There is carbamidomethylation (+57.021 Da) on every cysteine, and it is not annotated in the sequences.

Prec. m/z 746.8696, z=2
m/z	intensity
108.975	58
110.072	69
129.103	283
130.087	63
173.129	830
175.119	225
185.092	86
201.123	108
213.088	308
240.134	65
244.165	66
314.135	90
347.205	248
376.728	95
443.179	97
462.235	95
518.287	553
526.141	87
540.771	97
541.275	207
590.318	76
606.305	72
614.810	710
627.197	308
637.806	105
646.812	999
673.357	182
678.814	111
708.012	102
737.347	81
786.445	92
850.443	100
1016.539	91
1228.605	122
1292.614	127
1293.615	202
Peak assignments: 173.129 [a2]; 175.119 [y1]; 185.092 [int(PD-CO)]; 201.123 [b2]; 213.088 [int(PD)]; 314.135 [int(PDT)]; 347.205 [y3]; 443.179 [int(PDTE)]; 462.235 [y4]; 540.771 [y9²⁺]; 590.318 [y5]; 614.810 [y11-CH4SO²⁺]; 637.806 [y11-H2O²⁺]; 646.812 [y11²⁺]; 786.445 [y7-CH4SO]; 850.443 [y7]; 1016.539 [y9-CH4SO]; 1292.614 [y11]; 1293.615 [y11 iso1]
First choice: SLPDTELM[+15.9949]KDTAR
Match confidence: very high, 99%
Modifications: oxidation on M8
Intensity explained: 65%
Bond coverage: 7 of 12
Taxon: Homo sapiens
Stretches of unproven order: S1-L2, P3-D4, T5-E6, L7-M8, T11-A12

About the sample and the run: The biological material was derived from Homo sapiens. Sample details: strain: 5-8F nasopharyngeal carcinoma cell line; material: cell lysate; health: nasopharyngeal carcinoma; extract: anti-EphA2 co-immunoprecipitate, SDS-PAGE in-gel tryptic digest. Digestion of the proteins employed trypsin. Recorded with HCD fragmentation (instrument: Q Exactive).